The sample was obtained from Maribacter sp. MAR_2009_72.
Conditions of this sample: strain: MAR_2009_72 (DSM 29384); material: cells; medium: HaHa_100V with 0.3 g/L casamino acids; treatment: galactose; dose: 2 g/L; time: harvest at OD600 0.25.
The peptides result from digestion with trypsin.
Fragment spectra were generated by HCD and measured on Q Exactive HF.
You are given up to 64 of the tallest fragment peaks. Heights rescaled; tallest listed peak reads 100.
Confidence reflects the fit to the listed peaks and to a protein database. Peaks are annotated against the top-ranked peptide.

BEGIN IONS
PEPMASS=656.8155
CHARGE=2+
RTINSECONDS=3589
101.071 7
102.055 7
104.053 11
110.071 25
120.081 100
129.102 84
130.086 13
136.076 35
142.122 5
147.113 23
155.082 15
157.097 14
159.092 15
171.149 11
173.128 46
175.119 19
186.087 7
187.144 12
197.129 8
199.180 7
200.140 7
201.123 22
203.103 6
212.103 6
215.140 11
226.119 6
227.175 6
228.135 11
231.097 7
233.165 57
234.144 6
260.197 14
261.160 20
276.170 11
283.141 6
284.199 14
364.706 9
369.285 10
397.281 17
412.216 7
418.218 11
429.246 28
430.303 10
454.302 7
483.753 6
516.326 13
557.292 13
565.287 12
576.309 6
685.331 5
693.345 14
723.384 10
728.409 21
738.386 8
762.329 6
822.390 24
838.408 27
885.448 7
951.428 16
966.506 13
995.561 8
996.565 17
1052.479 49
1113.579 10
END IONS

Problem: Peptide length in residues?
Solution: Length: 10 residues.

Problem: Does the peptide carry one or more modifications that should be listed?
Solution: None to report.

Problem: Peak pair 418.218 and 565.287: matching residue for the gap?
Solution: The separation is 147.069, consistent with phenylalanine (F) at residue mass 147.068.

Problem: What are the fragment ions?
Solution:
120.081 immonium F
233.165 a2
1052.479 y8
822.390 y6
261.160 b2
175.119 y1
951.428 y7
159.092 immonium W
693.345 y5
565.287 y4
418.218 y3
101.071 immonium Q
102.055 immonium E

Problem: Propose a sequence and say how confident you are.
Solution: FLTEEQFGWR (probable, 90%)

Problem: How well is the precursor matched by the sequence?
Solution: Expected m/z 656.8197; deviation -6.3 ppm.

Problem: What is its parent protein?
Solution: Glycosyltransferase involved in cell wall bisynthesis (SAMN05192545_1477, A0ABY0UDC7, Maribacter dokdonensis), residues 92 to 101 (not unique: other genes encoding it, 3).